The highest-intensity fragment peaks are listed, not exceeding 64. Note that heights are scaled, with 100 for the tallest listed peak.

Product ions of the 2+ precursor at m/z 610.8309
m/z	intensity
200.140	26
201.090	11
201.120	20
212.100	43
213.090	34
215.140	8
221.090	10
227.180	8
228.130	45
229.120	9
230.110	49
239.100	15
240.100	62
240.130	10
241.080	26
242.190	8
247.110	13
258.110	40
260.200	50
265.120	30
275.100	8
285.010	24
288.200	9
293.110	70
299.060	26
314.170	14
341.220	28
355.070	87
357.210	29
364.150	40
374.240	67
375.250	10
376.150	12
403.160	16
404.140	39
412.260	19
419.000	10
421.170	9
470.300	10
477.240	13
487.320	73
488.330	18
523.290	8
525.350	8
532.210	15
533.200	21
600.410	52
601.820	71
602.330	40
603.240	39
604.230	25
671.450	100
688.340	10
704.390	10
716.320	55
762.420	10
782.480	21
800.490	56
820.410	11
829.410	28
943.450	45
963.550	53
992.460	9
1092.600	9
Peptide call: QEYEALLNIK
Probability correct: 99%
Modified residues: none
Share of listed intensity explained: 62%
Backbone bonds with an ion: 8 of 9
Source protein: Keratin, type I cytoskeletal 18 (Krt18, Q5BJY9)
Location: 354-363
Taxon: Rattus norvegicus
Observed mass: 1219.647 Da
Cleavage: one end was not made by the enzyme
Order taken from the database: I9-K10
Identified fragments: {"y2": 260.200, "y3": 374.240, "y4": 487.320, "y5": 600.410, "y6": 671.450, "y7": 800.490, "y8": 963.550, "y9": 1092.600, "b2": 258.110, "b3": 421.170, "y3-NH3": 357.210, "y4-NH3": 470.300, "y7-H2O": 782.480, "b2-H2O": 240.100, "b2-NH3": 241.080, "b3-H2O": 403.160, "b3-NH3": 404.140, "b4-H2O": 532.210, "b5-H2O": 603.240, "b5-NH3": 604.230, "b6-H2O": 716.320, "b7-H2O": 829.410, "b8-H2O": 943.450, "a2": 230.110, "precursor-H2O++": 601.820, "int EAL": 314.170, "int LLN": 341.220, "int YEA": 364.150, "int ALLN": 412.260}

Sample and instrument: Sample: Rattus norvegicus. Enzyme used for proteolysis: trypsin. The instrument in this experiment was Q Exactive HF-X.